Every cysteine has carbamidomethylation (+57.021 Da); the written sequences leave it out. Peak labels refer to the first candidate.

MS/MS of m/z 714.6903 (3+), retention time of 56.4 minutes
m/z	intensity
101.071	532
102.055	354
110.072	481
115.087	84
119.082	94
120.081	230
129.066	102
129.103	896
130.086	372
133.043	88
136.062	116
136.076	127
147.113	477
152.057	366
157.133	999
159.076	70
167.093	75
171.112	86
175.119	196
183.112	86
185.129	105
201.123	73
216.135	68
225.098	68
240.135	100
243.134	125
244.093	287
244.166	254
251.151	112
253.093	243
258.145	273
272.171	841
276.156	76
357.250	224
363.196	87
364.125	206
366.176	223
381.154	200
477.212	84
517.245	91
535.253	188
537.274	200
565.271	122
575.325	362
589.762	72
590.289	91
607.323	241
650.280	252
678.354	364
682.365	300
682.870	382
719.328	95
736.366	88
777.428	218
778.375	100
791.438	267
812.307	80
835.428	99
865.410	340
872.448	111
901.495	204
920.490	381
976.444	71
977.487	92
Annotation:
147.11 y1 +K
276.16 y2 +E
535.25 y4 +QM
650.28 y5 +D
778.38 y6 +K
865.41 y7 +S
185.13 b2 +AI
565.27 b5 +QDH
678.35 b6 +L
791.44 b7 +L
920.49 b8 +E
129.10 y1-H2O
130.09 y1-NH3
258.15 y2-H2O
517.25 y4-H2O
976.44 y8-NH3
157.13 a2
537.27 a5
366.18 internal DHL
381.15 internal QDH
101.07 imm Q
102.06 imm E
110.07 imm H
Peptide call: AIQDHLLEVEQSKDQMEK isolated at M+1 (90%)
Modified residues: none; Source protein: Nucleoprotein TPR (TPR, P12270); Species: Homo sapiens; Residues whose order the peaks leave open: A1-I2, Q3-H5, V9-Q11, Q15-M16

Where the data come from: Species of origin: Homo sapiens. Sample details: strain: HUVEC (primary human umbilical vein endothelial cells); material: endothelial cells; treatment: interleukin 1-beta; extract: nuclear protein fraction; method: label-free DDA, Q Exactive. Cleaved with trypsin. Which fragmentation method? HCD.